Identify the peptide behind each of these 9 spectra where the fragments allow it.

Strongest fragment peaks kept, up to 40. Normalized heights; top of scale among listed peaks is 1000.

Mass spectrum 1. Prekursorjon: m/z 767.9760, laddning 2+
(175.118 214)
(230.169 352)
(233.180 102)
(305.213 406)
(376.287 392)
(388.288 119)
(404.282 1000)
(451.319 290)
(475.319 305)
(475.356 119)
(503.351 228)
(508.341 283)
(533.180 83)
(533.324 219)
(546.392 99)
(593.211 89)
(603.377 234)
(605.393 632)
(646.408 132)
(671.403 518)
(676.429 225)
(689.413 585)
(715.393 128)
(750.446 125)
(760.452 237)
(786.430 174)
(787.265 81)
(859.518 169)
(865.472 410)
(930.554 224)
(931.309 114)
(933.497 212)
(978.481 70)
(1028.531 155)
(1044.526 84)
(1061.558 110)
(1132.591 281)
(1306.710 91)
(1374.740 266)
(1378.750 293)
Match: (+304.21)-VEINVAPGK(+304.21)
ID confidence: 0.99
Formula: C57[13C]14H121N13[15N]4O19; Monoisotopic mass: 1533.9376 Da; Share of listed intensity explained: 43%; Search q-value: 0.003
Assignments: 451.319 = y1, 508.341 = y2, 605.393 = y3, 676.429 = y4, 404.282 = b1, 533.324 = b2, 646.408 = b3, 760.452 = b4, 859.518 = b5, 930.554 = b6, 376.287 = a1, 305.213 = intact tag

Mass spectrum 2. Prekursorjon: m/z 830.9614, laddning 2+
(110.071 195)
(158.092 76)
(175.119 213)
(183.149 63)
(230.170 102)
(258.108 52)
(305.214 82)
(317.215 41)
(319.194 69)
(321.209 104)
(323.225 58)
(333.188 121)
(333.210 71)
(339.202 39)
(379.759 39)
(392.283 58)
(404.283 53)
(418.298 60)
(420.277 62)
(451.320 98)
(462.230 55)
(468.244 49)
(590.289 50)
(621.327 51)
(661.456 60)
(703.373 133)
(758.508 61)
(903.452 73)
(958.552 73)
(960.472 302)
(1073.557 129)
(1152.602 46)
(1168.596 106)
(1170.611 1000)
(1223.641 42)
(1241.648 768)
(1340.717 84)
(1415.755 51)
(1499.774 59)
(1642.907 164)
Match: none found

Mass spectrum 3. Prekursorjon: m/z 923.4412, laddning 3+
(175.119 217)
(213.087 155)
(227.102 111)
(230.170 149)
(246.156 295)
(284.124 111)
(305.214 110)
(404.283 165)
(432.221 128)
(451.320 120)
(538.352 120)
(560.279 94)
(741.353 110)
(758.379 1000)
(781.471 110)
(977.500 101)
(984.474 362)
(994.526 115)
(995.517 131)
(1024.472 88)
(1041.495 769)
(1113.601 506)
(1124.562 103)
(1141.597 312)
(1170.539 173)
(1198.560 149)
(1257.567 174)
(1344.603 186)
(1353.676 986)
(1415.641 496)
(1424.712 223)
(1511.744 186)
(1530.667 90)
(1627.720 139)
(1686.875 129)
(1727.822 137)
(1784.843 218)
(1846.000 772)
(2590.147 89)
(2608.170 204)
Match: (+304.21)-ERPYSGFPDASSEGPEPTQGEAR
ID confidence: 0.98
Formula: C112[13C]7H179N31[15N]2O43; Monoisotopic mass: 2767.3010 Da; Share of listed intensity explained: 78%; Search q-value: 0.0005
Assignments: 175.119 = y1, 246.156 = y2, 432.221 = y4, 560.279 = y5, 758.379 = y7, 984.474 = y9, 1041.495 = y10, 1170.539 = y11, 1257.567 = y12, 1344.603 = y13, 1415.641 = y14, 1530.667 = y15, 1627.720 = y16, 994.526 = b6, 1141.597 = b7, 1353.676 = b9, 1424.712 = b10, 1511.744 = b11, 1727.822 = b13, 1784.843 = b14, 741.353 = y7-NH3, 1024.472 = y10-NH3, 977.500 = b6-NH3, 1124.562 = b7-NH3, 1113.601 = a7, 213.087 = internal PD, 227.102 = internal PE, 284.124 = internal PDA, 305.214 = intact tag

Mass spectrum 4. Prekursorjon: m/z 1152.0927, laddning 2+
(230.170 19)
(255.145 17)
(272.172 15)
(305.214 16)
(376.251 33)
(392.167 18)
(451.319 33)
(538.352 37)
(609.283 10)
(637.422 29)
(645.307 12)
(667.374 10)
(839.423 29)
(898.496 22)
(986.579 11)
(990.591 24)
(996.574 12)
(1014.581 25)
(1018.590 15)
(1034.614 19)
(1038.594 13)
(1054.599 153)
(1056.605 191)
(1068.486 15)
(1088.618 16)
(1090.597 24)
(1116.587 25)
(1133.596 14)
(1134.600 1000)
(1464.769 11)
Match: (+304.21)-ATW(+3.99)GDGGDNSPSNVVSK(+304.21)
ID confidence: 0.40
Assignments: 451.319 = y1, 538.352 = y2, 637.422 = y3, 1034.614 = y7, 1464.769 = y12, 376.251 = b1, 667.374 = b3, 839.423 = b5, 1068.486 = b8, 305.214 = intact tag

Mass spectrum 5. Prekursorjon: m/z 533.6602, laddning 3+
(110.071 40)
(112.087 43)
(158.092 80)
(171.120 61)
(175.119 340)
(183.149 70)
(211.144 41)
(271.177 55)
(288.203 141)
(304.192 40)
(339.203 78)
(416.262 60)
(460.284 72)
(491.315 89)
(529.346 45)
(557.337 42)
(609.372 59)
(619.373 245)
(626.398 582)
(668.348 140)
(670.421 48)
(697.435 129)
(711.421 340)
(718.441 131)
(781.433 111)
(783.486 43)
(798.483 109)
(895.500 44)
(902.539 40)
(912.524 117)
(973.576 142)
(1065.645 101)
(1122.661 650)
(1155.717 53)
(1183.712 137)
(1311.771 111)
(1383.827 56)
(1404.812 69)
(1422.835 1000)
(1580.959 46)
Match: no peptide assigned

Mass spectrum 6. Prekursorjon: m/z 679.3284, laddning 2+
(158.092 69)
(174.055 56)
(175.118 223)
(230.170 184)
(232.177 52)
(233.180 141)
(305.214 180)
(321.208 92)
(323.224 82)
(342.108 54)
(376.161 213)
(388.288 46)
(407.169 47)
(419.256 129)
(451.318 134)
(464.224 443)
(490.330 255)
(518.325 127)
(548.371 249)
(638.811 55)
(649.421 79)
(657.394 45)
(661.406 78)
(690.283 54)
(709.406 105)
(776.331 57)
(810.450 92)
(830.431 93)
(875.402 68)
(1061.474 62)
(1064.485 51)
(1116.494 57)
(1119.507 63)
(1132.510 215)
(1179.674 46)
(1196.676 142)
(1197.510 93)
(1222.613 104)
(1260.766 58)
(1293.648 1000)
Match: (+304.21)-NVM(+15.99)NDAW(+31.99)R
ID confidence: 0.90
Formula: C50[13C]7H89N15[15N]2O19S; Monoisotopic mass: 1356.6417 Da; Share of listed intensity explained: 34%; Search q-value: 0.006
Assignments: 175.118 = y1, 464.224 = y3, 419.256 = b1, 518.325 = b2, 158.092 = y1-NH3, 376.161 = y2-NH3, 776.331 = y6-CH4SO, 875.402 = y7-CH4SO, 830.431 = b5-CH4SO, 490.330 = a2, 305.214 = intact tag

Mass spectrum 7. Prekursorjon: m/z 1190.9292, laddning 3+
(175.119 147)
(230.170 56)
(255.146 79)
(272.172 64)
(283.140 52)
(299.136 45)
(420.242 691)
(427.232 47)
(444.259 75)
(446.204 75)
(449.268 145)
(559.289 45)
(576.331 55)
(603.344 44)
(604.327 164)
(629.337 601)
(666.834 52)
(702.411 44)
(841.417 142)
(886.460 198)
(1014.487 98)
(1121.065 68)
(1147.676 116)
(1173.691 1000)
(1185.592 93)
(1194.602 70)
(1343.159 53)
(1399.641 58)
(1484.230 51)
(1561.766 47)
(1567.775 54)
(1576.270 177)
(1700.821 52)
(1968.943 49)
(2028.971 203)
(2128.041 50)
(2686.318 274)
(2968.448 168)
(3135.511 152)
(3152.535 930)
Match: (+304.21)-DPSPGQPSNFIVPFQEQAW(+15.99)QRPDGQPATR
ID confidence: 0.20
Other candidates: (+304.21)-DPSPGQPSNFIVP(+15.99)FQEQAWQRPDGQPATR (confidence 0.15)
Assignments for the first candidate: 175.119 = y1, 444.259 = y4, 629.337 = y6, 841.417 = y8, 1014.487 = y17 2+, 1343.159 = y23 2+, 1484.230 = y26 2+, 1576.270 = y28 2+, 420.242 = b1, 604.327 = b3, 886.460 = b6, 427.232 = y4-NH3, 1185.592 = y20-NH3 2+, 576.331 = a3, 283.140 = internal PGQ, 299.136 = internal PSN, 446.204 = internal PSNF, 559.289 = internal PSNFI

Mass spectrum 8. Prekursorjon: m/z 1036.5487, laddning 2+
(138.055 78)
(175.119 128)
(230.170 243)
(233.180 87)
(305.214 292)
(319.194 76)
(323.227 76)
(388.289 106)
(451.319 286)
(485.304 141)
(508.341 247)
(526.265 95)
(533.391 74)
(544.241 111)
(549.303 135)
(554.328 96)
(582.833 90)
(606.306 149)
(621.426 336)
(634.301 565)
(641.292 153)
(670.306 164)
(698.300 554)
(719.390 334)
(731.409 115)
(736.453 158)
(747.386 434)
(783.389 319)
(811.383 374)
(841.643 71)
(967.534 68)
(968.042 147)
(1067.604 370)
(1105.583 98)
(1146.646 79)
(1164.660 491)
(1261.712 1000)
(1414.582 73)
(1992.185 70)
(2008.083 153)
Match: [+304.2071]-PM[+15.9949]C[+45.9877]IPPPYADLGK[+304.2071]
ID confidence: 0.60
Other candidates: [+304.2071]-P[+15.9949]MC[+45.9877]IPPPYADLGK[+304.2071] (confidence 0.30)
Assignments for the first candidate: 451.319 = y1, 508.341 = y2, 621.426 = y3, 736.453 = y4, 1067.604 = y7, 1164.660 = y8, 582.833 = y8 2+, 1261.712 = y9, 549.303 = b2, 698.300 = b3, 811.383 = b4, 1146.646 = y8-H2O, 485.304 = b2-CH4SO, 634.301 = b3-CH4SO, 747.386 = b4-CH4SO, 670.306 = a3, 783.389 = a4, 526.265 = internal PPPYA, 544.241 = internal PPYAD, 641.292 = internal PPPYAD, 305.214 = intact tag

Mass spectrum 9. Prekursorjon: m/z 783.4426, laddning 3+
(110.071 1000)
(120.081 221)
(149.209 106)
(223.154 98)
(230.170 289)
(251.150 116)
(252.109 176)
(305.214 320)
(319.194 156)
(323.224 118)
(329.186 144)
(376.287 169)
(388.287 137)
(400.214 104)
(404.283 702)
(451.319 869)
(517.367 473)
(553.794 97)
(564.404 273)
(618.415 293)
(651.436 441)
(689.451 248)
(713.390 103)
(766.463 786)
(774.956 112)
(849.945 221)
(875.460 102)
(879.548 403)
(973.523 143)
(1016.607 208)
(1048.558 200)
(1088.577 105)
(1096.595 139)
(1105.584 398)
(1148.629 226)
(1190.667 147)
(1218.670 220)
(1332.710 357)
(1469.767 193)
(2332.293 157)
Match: (+304.21)-VITAFN(-17.03)DGLNHLDSLK(+304.21)
ID confidence: 0.70
Assignments: 451.319 = y1, 564.404 = y2, 651.436 = y3, 766.463 = y4, 879.548 = y5, 1016.607 = y6, 404.283 = b1, 517.367 = b2, 618.415 = b3, 689.451 = b4, 1048.558 = b7, 1105.584 = b8, 1218.670 = b9, 1332.710 = b10, 1469.767 = b11, 376.287 = a1, 1190.667 = a9, 223.154 = internal HL-CO, 251.150 = internal HL, 252.109 = internal NH, 110.071 = immonium H, 120.081 = immonium F, 305.214 = intact tag

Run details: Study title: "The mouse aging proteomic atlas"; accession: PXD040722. The specimen is from Mus musculus. Digestion was done with trypsin. Data were collected on Orbitrap Fusion Lumos.